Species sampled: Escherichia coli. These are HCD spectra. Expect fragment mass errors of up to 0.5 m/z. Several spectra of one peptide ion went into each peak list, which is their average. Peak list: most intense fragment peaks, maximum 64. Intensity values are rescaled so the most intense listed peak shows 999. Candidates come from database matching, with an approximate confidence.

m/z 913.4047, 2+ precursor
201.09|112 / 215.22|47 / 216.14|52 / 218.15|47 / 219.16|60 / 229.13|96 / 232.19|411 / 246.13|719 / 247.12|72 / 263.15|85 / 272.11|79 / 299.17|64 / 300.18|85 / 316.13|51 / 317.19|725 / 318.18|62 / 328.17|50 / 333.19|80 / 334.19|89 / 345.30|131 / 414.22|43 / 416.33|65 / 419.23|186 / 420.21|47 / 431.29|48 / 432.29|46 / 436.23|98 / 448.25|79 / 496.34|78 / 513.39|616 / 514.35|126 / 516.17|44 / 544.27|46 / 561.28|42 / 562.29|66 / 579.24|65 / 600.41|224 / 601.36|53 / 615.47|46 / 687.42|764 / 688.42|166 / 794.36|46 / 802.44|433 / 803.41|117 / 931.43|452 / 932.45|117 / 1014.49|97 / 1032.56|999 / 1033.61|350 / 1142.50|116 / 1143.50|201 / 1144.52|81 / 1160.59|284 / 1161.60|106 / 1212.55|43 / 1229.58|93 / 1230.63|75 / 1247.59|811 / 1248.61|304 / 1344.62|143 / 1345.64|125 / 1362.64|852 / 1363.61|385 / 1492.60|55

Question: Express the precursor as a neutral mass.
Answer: Using (m/z − 1.00728) × 2, the mass is 1824.795 Da.

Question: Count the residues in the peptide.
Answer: Its length is 17 residues.

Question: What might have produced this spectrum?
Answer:
1. MNAFDSQTEDSSPAIGR (confidence 0.99)

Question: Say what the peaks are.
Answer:
232.19 → y2+
345.30 → y3+
416.33 → y4+
513.39 → y5+
600.41 → y6+
687.42 → y7+
802.44 → y8+
931.43 → y9+
1032.56 → y10+
1160.59 → y11+
1247.59 → y12+
1362.64 → y13+
246.13 → b2+
317.19 → b3+
579.24 → b5+
794.36 → b7+
215.22 → y2-NH3+
328.17 → y3-NH3+
496.34 → y5-NH3+
1014.49 → y10-H2O+
1142.50 → y11-H2O+
1143.50 → y11-NH3+
1229.58 → y12-H2O+
615.47 → y12-H2O++
1344.62 → y13-H2O+
1492.60 → y14-NH3+
229.13 → b2-NH3+
299.17 → b3-H2O+
300.18 → b3-NH3+
561.28 → b5-H2O+
562.29 → b5-NH3+
218.15 → a2+
436.23 → a4+
514.35 → y5+ iso1
601.36 → y6+ iso1
688.42 → y7+ iso1
803.41 → y8+ iso1
932.45 → y9+ iso1
1033.61 → y10+ iso1
1144.52 → y11-NH3+ iso1
1161.60 → y11+ iso1
1248.61 → y12+ iso1
1363.61 → y13+ iso1

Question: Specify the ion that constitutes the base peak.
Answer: The peak at m/z 1032.56 is the ion y10+, which here means the last 10 residues (TEDSSPAIGR), charge 1+.

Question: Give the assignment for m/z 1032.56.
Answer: m/z 1032.56 corresponds to y10+, i.e. the last 10 residues (TEDSSPAIGR), charge 1+.

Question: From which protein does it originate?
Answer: HTH-type transcriptional repressor NanR (nanR, P0A8W0), residues 4 to 20.